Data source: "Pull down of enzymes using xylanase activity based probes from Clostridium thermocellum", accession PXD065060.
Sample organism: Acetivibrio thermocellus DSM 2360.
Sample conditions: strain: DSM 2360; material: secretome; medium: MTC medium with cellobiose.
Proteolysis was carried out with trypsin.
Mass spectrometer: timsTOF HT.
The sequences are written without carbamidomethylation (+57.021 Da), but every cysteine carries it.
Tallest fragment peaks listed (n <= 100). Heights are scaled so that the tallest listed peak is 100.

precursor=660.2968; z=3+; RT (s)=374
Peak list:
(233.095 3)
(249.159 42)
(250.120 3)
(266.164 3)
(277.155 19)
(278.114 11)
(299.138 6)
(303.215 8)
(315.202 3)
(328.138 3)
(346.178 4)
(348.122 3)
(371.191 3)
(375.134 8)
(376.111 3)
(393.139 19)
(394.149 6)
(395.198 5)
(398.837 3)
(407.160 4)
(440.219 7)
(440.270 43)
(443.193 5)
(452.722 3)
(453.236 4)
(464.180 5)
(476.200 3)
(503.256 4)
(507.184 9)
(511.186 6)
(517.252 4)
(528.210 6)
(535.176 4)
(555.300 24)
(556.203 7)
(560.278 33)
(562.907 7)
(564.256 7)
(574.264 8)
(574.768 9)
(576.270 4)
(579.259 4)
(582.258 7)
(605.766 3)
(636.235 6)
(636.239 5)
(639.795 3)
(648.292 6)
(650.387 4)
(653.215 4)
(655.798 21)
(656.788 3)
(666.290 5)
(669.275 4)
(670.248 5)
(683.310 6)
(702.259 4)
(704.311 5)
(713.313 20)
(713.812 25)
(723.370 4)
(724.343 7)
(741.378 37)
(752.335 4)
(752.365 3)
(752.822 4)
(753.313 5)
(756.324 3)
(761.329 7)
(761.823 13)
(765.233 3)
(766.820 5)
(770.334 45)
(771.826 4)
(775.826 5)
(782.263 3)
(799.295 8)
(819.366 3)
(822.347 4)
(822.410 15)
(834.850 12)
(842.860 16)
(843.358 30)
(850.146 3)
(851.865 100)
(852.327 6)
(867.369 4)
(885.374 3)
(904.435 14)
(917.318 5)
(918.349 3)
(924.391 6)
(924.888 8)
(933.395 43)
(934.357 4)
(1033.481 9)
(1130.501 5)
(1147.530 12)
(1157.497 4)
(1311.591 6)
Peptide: LYYNDYNEYWDHKR - 0.99
Modifications: none; Intensity explained: 67%; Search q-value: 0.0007; Species: Acetivibrio thermocellus; Order taken from the database: K13-R14
Peak labels: 851.87 -> y12(2+); 770.33 -> y11(2+); 933.40 -> y13(2+); 440.27 -> y3; 249.16 -> a2; 741.38 -> y5; 843.36 -> y12-17(2+); 713.81 -> y10(2+) 13C; 555.30 -> y4; 655.80 -> y9(2+); 713.31 -> y10(2+); 277.16 -> b2; 393.14 -> YND internal; 842.86 -> y12-18(2+); 904.44 -> y6; 761.82 -> y11-17(2+); 1147.53 -> y8; 278.11 -> YN internal; 574.77 -> y8(2+) 13C; 1033.48 -> y7; 507.18 -> NDYN internal; 303.22 -> y2; 924.89 -> y13-17(2+); 574.26 -> y8(2+); 556.20 -> YYND internal; 724.34 -> y5-17; 440.22 -> b3; 761.33 -> y11-18(2+); 924.39 -> y13-18(2+); 704.31 -> y10-18(2+); 1130.50 -> y8-17; 517.25 -> y7(2+); 669.28 -> b5; 723.37 -> y5-18; 452.72 -> y6(2+); 371.19 -> y5(2+); 250.12 -> YN-28 internal